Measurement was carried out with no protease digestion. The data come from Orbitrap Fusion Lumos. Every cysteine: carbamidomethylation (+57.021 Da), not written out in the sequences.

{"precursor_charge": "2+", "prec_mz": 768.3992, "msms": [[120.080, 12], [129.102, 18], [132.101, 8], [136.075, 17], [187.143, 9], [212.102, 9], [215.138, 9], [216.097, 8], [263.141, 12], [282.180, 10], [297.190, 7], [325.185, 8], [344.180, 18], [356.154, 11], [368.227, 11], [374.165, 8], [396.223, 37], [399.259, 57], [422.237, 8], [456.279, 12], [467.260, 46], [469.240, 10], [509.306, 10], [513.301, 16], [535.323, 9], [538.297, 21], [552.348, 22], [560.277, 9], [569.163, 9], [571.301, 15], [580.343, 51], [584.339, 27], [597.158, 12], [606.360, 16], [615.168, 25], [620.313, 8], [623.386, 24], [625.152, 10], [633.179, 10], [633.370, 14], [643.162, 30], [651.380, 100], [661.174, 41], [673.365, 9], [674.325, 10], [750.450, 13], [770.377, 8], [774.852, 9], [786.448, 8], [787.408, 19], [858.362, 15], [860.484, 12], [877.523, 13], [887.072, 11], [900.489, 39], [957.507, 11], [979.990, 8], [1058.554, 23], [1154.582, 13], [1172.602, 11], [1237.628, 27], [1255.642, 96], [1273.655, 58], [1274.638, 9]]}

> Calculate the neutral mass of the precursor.
The m/z less the proton mass (1.00728), all multiplied by 2, is 1534.784 Da.

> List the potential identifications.
NPGKYNILGTNTIM
Certainty: 0.99
Alternative assignments: nothing close

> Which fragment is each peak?
136.075 (Imm-Y), 212.102 (b_2), 263.141 (y_2), 374.165 (internal GTNT), 560.277 (b_5), 673.365 (internal PGKYNI), 674.325 (b_6), 770.377 (b_7-NH3), 787.408 (b_7), 900.489 (b_8), 957.507 (b_9), 1058.554 (b_10), 1154.582 (b_11-H2O), 1172.602 (b_11), 1255.642 (b_12-H2O), 1273.655 (b_12)

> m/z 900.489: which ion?
The m/z 900.489 peak is b_8, meaning the first 8 residues (NPGKYNIL), charge 1+.

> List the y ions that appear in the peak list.
y2.